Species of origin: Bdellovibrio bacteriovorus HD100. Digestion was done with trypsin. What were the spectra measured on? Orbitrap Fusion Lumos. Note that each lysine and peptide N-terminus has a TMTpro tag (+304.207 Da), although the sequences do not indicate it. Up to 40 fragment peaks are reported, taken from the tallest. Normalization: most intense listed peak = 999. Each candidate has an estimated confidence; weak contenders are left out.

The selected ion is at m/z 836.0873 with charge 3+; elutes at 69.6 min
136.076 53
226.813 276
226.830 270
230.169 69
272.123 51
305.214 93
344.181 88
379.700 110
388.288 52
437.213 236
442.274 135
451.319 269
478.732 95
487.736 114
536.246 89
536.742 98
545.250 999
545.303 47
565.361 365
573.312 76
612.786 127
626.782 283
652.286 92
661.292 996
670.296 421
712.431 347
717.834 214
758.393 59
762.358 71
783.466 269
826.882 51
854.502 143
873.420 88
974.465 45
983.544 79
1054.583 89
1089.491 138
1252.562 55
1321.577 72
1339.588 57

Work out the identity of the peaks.
451.319  y1 +K
565.361  y2 +N
712.431  y3 +F
783.466  y4 +A
854.502  y5 +A
983.544  y6 +E
1054.583  y7 +A
442.274  b1 +H
573.312  b2 +M
344.181  b3²⁺ +N
758.393  b4 +A
379.700  b4²⁺
873.420  b5 +D
437.213  b5²⁺
974.465  b6 +T
487.736  b6²⁺
1089.491  b7 +D
545.250  b7²⁺
1252.562  b8 +Y
626.782  b8²⁺
1339.588  b9 +S
670.296  b9²⁺
762.358  b11²⁺ +IA
826.882  b12²⁺ +E
478.732  b6-H2O²⁺
536.246  b7-H2O²⁺
536.742  b7-NH3²⁺
1321.577  b9-H2O
661.292  b9-H2O²⁺
717.834  b10-H2O²⁺
272.123  AEA internal
136.076  imm. Y
305.214  tag ion

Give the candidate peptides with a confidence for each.
HMNADTDYSIAEAAFNK [99%]

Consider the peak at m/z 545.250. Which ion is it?
m/z 545.250 is assigned as b7²⁺, that is, the first 7 residues (HMNADTD), charge 2+.